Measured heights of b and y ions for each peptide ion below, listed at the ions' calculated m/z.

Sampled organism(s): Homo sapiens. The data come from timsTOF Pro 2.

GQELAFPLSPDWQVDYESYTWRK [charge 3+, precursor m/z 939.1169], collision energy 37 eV
315.130:30.3 b3+
428.214:42.8 b4+
489.293:31.8 y3+
499.251:31.4 b5+
590.341:29.5 y4+
624.288:20.1 y9++
646.320:100.0 b6+
743.372:17.4 b7+
840.436:14.4 y6+
856.456:15.9 b8+
936.931:22.4 y14++
943.488:18.2 b9+
969.479:28.4 y7+
980.447:23.9 y15++
1036.989:43.9 y16++
1085.516:83.0 y17++
1159.050:33.0 y18++
1194.568:35.2 y19++
1247.569:19.3 y9+
1251.110:34.1 y20++
1315.632:23.9 y21++
1335.119:3.4 b22++

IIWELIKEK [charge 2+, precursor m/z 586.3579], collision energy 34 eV
276.155:12.3 y2+
404.250:18.9 y3+
413.255:6.8 b3+
517.334:29.6 y4+
542.297:11.3 b4+
630.419:47.9 y5+
655.381:10.3 b5+
759.461:32.9 y6+
768.465:9.4 b6+
945.540:100.0 y7+
1058.625:10.9 y8+

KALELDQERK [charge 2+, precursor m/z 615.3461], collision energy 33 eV
313.223:91.0 b3+
555.350:100.0 b5+
560.315:53.0 y4+
670.377:23.0 b6+
675.342:65.0 y5+
788.426:26.0 y6+
917.469:13.0 y7+
1030.553:55.0 y8+
1101.590:9.0 y9+

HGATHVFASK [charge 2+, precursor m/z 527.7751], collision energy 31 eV
367.172:85.2 b4+
452.250:48.9 y4+
504.231:48.9 b5+
603.300:100.0 b6+
688.378:78.4 y6+
750.368:25.0 b7+
789.425:58.0 y7+
821.405:54.5 b8+
860.462:83.0 y8+
908.437:73.9 b9+
917.484:22.7 y9+

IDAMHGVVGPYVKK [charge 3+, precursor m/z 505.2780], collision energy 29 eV
229.118:22.8 b2+
275.208:13.0 y2+
362.676:47.3 b7++
374.276:30.8 y3+
473.790:40.6 y9++
489.247:30.8 b10++
537.340:33.0 y4+
542.319:100.0 y10++
607.839:25.9 y11++
625.276:21.4 b6+
634.392:10.3 y5+
643.358:84.4 y12++
691.414:49.6 y6+
700.871:59.8 y13++
724.345:65.6 b7+
790.482:33.5 y7+
823.413:22.8 b8+
880.435:25.9 b9+
889.551:29.5 y8+
946.572:47.3 y9+
1083.631:17.4 y10+
1140.551:36.2 b11+
1214.671:13.4 y11+
1367.714:4.0 b13+

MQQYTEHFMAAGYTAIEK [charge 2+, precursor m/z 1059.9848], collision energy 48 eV
561.324:100.0 y5+
918.377:72.7 b7+
1054.524:46.8 y10+
1065.446:13.0 b8+
1201.592:57.1 y11+

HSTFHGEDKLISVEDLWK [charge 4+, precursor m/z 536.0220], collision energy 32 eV
333.192:62.9 y2+
398.672:64.2 b7++
446.276:54.7 y3+
456.186:66.0 b8++
473.214:35.8 b4+
520.233:100.0 b9++
561.303:64.2 y4+
576.775:54.1 b10++
610.273:25.8 b5+
633.317:67.9 b11++
667.295:13.8 b6+
676.833:43.4 b12++
690.346:61.6 y5+
789.414:15.7 y6+
796.337:50.9 b7+
876.446:37.1 y7+
911.364:26.4 b8+
989.530:54.1 y8+
1039.459:25.8 b9+

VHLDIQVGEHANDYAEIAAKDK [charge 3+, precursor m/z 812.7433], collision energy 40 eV
237.135:31.7 b2+
262.140:22.1 y2+
350.219:19.7 b3+
390.235:51.9 y3+
461.272:42.3 y4+
465.246:57.7 b4+
532.309:12.5 y5+
564.793:38.0 b10++
578.330:84.1 b5+
600.312:45.7 b11++
645.393:44.7 y6+
657.333:42.8 b12++
706.388:34.6 b6+
714.847:20.2 b13++
723.355:31.2 y13++
774.436:27.4 y7+
805.457:35.1 b7+
816.387:58.2 y15++
845.473:26.9 y8+
862.478:22.6 b8+
865.921:24.5 y16++
896.418:40.4 b16++
929.950:42.8 y17++
986.492:23.1 y18++
988.479:24.5 b18++
991.521:24.5 b9+
1008.536:17.8 y9+
1044.006:100.0 y19++
1100.548:36.5 y20++
1123.563:31.2 y10+
1128.580:20.7 b10+
1237.606:38.5 y11+
1308.643:18.8 y12+

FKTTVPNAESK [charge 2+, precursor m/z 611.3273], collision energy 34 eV
234.145:58.0 y2+
276.171:100.0 b2+
434.225:68.8 y4+
577.334:14.0 b5+
645.320:63.7 y6+
744.389:39.5 y7+
845.436:29.9 y8+
946.484:82.8 y9+
1075.542:31.8 b10+